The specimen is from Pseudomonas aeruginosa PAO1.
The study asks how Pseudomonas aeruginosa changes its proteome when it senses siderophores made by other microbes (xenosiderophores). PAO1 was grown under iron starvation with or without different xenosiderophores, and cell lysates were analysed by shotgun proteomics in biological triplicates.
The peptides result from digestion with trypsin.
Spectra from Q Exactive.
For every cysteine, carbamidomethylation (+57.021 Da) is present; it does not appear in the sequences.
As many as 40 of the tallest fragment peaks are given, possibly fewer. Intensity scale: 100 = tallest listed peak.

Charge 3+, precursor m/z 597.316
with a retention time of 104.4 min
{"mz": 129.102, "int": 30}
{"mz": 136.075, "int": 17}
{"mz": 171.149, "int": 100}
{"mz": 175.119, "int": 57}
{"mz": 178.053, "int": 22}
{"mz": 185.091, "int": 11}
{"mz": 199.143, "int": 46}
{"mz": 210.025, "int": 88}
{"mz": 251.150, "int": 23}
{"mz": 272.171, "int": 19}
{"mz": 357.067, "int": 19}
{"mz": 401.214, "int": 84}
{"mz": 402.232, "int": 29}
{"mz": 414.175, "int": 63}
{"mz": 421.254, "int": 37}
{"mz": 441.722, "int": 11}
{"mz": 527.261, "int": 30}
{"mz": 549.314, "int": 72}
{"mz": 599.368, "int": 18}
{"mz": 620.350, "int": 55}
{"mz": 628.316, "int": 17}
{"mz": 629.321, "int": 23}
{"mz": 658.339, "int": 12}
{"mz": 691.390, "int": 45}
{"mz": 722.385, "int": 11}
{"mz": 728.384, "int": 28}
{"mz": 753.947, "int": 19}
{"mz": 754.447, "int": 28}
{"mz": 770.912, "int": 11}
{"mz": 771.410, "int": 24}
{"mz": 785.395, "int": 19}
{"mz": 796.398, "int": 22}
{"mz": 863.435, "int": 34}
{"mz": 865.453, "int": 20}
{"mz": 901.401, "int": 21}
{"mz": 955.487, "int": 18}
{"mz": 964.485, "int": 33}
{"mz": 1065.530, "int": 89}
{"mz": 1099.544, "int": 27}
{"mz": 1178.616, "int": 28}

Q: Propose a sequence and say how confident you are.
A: VVFEHITTGDAAQFVR
Certainty: probable

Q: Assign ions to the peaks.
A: a2+ = 171.15 | y10+ = 1065.53 | y4+ = 549.31 | int FEH = 414.18 | y1+ = 175.12 | y5+ = 620.35 | b2+ = 199.14 | y6+ = 691.39 | y3+ = 421.25 | y8+ = 863.44 | y9+ = 964.49 | int FEHI = 527.26 | y11+ = 1178.62 | b10+ = 1099.54 | int HI = 251.15 | y14++ = 796.40 | y12++ = 658.34